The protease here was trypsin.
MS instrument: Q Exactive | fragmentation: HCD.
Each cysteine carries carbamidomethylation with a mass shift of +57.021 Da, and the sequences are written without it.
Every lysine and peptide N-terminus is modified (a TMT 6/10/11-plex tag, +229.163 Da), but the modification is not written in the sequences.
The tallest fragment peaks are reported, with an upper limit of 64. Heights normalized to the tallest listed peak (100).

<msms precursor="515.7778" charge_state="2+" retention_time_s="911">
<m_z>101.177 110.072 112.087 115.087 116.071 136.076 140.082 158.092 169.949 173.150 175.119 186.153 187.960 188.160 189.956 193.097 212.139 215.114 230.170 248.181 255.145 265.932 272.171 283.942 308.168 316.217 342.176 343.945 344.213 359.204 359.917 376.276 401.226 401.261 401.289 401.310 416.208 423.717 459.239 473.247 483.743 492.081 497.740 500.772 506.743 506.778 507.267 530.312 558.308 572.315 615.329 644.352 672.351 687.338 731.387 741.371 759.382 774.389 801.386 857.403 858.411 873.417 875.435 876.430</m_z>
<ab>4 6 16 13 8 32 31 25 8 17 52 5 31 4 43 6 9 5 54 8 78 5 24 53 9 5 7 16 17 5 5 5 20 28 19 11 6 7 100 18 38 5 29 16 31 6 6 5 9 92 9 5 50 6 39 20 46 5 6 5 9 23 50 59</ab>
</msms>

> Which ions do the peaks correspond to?
112.087 → R-NH3 immonium
158.092 → y1-NH3
175.119 → y1
230.170 → cleaved tag
255.145 → y2-NH3
272.171 → y2
316.217 → a1
342.176 → y3-NH3
344.213 → b1
359.204 → y3
459.239 → b2
473.247 → y5
507.267 → parent-NH3++
530.312 → a3
558.308 → b3
572.315 → y6
615.329 → b4
644.352 → a5
672.351 → b5
687.338 → y7
731.387 → a6
741.371 → b6-H2O
759.382 → b6

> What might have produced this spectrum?
NDVGGSPR
How sure: almost certain

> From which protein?
Semaphorin-6B (Sema6b, O70141), residues 270 to 277.

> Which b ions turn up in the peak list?
b1, b2, b3, b4, b5 and b6.